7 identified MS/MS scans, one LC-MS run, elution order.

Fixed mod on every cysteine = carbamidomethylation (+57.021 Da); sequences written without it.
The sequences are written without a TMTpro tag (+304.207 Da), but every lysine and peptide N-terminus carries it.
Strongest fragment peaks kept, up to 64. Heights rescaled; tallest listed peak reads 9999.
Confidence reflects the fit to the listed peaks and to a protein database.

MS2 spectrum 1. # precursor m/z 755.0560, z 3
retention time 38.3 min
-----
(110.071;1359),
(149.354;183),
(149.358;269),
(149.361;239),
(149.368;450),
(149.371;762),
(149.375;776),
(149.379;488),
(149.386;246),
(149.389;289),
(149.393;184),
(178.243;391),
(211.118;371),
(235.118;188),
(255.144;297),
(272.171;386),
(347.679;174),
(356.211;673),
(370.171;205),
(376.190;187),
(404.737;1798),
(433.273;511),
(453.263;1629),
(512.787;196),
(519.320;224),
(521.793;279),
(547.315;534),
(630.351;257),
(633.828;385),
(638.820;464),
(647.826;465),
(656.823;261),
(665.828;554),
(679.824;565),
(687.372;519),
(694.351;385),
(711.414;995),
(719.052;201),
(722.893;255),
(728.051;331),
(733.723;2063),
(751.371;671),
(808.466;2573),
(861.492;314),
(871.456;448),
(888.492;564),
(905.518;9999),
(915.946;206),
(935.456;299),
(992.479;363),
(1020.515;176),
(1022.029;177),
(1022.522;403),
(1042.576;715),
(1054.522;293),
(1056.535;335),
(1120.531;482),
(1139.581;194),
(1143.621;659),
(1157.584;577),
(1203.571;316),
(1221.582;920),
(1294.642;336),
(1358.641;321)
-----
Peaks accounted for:
110.071	immonium H
235.118	int HP
255.144	y2-17
272.171	y2
356.211	y6^2+
370.171	int PSGQ
404.737	y7^2+
433.273	b1
453.263	y8^2+
512.787	y9-18^2+
519.320	a2
521.793	y9^2+
547.315	b2
630.351	b3-64
679.824	b10^2+
687.372	b4-64
694.351	b3
711.414	y6
733.723	parent-64^3+
751.371	b4
808.466	y7
871.456	b6-64
888.492	y8-17
905.518	y8
915.946	y17^2+
935.456	b6
992.479	b7
1042.576	y9
1056.535	b8-64
1120.531	b8
1143.621	y10
1157.584	b9-64
1203.571	b9-18
1221.582	b9
1294.642	b10-64
1358.641	b10
ID: QNM[Oxidation]GPSGQTHPPPQTLPR (99%)
Chemical formula: C90[13C]7H156N28[15N]2O30S
Intensity explained: 78%
Neutral mass: 2262.146 Da

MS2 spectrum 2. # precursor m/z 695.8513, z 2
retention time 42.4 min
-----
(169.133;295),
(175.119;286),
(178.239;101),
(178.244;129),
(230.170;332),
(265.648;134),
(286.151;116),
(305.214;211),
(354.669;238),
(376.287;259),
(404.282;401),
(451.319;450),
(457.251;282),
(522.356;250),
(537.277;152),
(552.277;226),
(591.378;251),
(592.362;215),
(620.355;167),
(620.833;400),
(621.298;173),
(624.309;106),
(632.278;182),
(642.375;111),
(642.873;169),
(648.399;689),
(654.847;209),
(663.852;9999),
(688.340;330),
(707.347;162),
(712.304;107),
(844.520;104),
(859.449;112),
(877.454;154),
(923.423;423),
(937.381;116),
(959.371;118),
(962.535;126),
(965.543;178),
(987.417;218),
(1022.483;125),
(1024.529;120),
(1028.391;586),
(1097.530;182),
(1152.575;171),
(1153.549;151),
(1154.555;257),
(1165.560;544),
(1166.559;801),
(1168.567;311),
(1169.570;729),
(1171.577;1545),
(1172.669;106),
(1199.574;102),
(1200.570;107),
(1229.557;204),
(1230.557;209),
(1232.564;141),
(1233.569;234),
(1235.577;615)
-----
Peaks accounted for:
175.119	y1
286.151	y2-17
305.214	whole tag
376.287	a1
404.282	b1
537.277	y4
592.362	a3
620.355	b3
624.309	y5
663.852	parent-64^2+
707.347	y6-64
877.454	b6-64
923.423	y8-64
987.417	y8
1024.529	b7-64
ID: VSEM[Oxidation]SSFQR (90%)
Chemical formula: C52[13C]7H96N14[15N]2O20S
Intensity explained: 50%
Neutral mass: 1389.688 Da

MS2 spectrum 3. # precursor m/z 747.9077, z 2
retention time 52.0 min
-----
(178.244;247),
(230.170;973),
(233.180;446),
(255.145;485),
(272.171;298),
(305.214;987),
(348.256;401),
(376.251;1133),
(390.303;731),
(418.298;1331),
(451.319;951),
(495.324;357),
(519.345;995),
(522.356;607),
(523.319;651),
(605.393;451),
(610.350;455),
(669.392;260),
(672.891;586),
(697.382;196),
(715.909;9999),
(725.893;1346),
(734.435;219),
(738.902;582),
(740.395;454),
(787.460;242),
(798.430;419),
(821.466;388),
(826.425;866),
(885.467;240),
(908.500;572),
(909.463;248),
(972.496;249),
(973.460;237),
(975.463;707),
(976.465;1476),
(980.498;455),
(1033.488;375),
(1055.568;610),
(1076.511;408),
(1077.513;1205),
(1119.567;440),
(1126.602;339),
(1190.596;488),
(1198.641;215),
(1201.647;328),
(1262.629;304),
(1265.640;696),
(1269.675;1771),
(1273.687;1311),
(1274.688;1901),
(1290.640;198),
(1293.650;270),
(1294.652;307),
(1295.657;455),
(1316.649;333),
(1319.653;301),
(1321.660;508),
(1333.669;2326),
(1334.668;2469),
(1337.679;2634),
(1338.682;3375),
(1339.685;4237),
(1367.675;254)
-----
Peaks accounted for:
305.214	whole tag
348.256	a1
376.251	b1
451.319	y1
495.324	a2
522.356	y2
523.319	b2
605.393	y3-64
610.350	b3
669.392	y3
697.382	b4
715.909	parent-64^2+
734.435	y4-64
738.902	parent-18^2+
798.430	y4
821.466	y5-64
826.425	b5
885.467	y5
908.500	y6-64
909.463	b6-64
972.496	y6
973.460	b6
980.498	b7-64
1055.568	y7-64
1119.567	y7
ID: AFSSEM[Oxidation]AK (90%)
Chemical formula: C53[13C]14H109N11[15N]4O20S
Intensity explained: 37%
Neutral mass: 1493.801 Da

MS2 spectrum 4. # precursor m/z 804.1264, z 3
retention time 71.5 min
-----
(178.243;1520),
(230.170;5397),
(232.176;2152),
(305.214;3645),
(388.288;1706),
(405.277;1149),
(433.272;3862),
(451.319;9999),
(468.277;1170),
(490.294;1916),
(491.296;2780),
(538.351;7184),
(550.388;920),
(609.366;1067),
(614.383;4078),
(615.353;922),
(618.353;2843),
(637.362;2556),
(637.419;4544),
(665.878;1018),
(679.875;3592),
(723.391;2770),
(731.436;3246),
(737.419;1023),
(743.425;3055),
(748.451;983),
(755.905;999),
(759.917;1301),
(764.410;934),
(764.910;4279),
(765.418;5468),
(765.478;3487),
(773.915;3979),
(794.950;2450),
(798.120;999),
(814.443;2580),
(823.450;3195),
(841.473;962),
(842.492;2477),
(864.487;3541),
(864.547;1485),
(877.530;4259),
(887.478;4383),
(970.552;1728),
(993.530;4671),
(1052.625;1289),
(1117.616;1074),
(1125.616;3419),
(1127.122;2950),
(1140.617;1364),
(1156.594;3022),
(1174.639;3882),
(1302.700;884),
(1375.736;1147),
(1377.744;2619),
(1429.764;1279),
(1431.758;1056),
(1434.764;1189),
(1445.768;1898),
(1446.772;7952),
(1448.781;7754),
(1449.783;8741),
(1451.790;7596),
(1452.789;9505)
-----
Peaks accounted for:
305.214	whole tag
451.319	y1
491.296	b3^2+
538.351	y2
615.353	b5^2+
637.419	y3
679.875	b6^2+
723.391	b7^2+
748.451	y4-17
764.910	b8-18^2+
765.418	b8-18^2+ 13C
765.478	y4
773.915	b8^2+
798.120	parent-18^3+
814.443	b9-18^2+
823.450	b9^2+
864.547	y5
887.478	b10^2+
1052.625	y7
1445.768	b7
ID: EKDTFESTVQVSK (99%)
Chemical formula: C88[13C]21H179N19[15N]6O34
Intensity explained: 35%
Neutral mass: 2409.357 Da

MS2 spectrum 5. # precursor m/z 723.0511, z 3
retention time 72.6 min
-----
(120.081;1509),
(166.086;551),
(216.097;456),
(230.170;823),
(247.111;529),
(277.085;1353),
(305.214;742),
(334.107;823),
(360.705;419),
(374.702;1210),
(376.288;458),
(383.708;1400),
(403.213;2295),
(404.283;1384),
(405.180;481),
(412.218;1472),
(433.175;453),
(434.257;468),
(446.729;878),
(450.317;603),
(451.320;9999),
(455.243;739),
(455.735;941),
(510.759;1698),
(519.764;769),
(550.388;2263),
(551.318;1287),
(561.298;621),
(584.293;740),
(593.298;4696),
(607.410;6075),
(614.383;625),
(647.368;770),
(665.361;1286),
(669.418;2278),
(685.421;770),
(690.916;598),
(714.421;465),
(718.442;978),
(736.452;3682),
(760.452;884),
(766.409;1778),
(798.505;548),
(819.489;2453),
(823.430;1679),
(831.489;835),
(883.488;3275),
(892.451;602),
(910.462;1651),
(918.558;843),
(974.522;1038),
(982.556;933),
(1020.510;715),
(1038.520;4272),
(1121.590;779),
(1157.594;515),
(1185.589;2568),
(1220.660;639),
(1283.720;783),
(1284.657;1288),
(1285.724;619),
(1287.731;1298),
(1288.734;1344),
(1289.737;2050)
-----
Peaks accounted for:
120.081	immonium F
216.097	int NT
247.111	int VM[Oxidation]
277.085	int M[Oxidation]E
305.214	whole tag
334.107	int M[Oxidation]EG
376.288	a1
404.283	b1
433.175	int VM[Oxidation]EG
451.320	y1
550.388	y2
551.318	b2
607.410	y3
665.361	b3
718.442	y4-18
736.452	y4
766.409	b4
819.489	y5-64
823.430	b5
883.488	y5
892.451	b6-18
910.462	b6
918.558	y6-64
974.522	b7-64
982.556	y6
1020.510	b7-18
1038.520	b7
1121.590	b8-64
1157.594	a8
1185.589	b8
1220.660	b9-64
1284.657	b9
ID: VM[Oxidation]NTGSQFVM[Oxidation]EGVK (99%)
Chemical formula: C81[13C]14H157N19[15N]4O29S2
Intensity explained: 63%
Neutral mass: 2166.131 Da

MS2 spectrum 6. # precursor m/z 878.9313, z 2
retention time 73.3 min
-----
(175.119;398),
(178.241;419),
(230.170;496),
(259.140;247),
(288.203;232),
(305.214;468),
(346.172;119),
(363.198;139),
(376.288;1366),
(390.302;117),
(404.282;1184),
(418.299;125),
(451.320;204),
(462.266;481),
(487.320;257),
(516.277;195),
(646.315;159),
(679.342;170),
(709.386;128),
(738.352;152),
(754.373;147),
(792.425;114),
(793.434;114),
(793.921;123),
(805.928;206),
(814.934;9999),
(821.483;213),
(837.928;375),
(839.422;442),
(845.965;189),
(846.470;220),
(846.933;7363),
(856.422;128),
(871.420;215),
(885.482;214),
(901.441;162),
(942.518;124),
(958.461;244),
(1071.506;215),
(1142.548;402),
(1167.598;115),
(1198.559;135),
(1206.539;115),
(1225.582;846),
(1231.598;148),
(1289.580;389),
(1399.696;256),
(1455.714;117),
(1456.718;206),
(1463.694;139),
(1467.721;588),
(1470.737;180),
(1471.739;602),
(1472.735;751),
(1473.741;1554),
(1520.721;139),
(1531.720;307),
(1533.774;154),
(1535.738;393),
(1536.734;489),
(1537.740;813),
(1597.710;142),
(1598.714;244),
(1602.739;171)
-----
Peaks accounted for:
175.119	y1
259.140	y2-17
305.214	whole tag
346.172	y3-17
363.198	y3
376.288	a1
404.282	b1
462.266	y4
487.320	b2-64
709.386	b4
754.373	y6
792.425	b5-64
793.434	b5-64 13C
846.933	parent-64^2+
856.422	b5
901.441	y7
1071.506	y9-64
1142.548	y10-64
1206.539	y10
1231.598	b8-64
1289.580	y11-64
1463.694	b10-18
ID: VM[Oxidation]ASM[Oxidation]FYEVSTR (90%)
Chemical formula: C70[13C]7H122N16[15N]2O24S2
Intensity explained: 38%
Neutral mass: 1755.848 Da

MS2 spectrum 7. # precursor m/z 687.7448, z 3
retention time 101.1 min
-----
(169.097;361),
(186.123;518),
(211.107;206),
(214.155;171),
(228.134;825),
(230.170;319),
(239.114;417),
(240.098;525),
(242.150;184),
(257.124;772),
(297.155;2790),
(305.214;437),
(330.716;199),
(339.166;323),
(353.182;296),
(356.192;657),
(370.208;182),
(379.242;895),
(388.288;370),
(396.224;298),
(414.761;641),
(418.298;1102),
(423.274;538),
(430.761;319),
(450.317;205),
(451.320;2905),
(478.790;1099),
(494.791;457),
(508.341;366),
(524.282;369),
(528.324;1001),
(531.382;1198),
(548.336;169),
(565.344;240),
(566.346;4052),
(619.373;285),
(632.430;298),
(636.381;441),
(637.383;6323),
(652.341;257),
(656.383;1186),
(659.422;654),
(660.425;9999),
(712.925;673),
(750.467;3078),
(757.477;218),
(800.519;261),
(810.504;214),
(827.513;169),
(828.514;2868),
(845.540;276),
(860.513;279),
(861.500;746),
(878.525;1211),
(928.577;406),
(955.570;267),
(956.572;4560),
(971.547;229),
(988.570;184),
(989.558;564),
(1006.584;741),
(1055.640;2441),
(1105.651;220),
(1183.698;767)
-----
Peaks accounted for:
169.097	int PA
214.155	int QL-28
228.134	int QV
242.150	int QL
257.124	int QQ
297.155	int PAQ
305.214	whole tag
356.192	int QVQ
370.208	int QQL
396.224	int PAQV
418.298	b1
430.761	y5-18^2+
451.320	y1
494.791	y6-18^2+
524.282	int PAQVQ
531.382	b2
548.336	y2-18
566.346	y2
619.373	y3-18
632.430	a3
637.383	y3
652.341	int PAQVQQ
660.425	b3
750.467	y4
757.477	b4
800.519	a5
810.504	b5-18
828.514	b5
860.513	y5-18
861.500	y5-17
878.525	y5
928.577	a6
956.572	b6
988.570	y6-18
989.558	y6-17
1006.584	y6
1055.640	b7
1105.651	y7
1183.698	b8
ID: LLEPAQVQQLADK (99%)
Chemical formula: C80[13C]14H159N19[15N]4O27
Intensity explained: 82%
Neutral mass: 2060.213 Da

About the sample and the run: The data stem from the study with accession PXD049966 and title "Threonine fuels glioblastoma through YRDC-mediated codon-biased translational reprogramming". In terms of species, the sample is from Homo sapiens. The study asks how threonine and the tRNA t6A-modifying enzyme YRDC support elevated translation in glioblastoma stem cells. Proteomes of patient-derived glioblastoma stem cells grown in control or threonine-altered medium were compared using multiplexed TMTpro labelling. Conditions of this sample: strain: GSC456; material: glioblastoma stem cells; health: glioblastoma; fraction: 04. For digestion, trypsin was used. Acquisition: HCD on Orbitrap Fusion Lumos.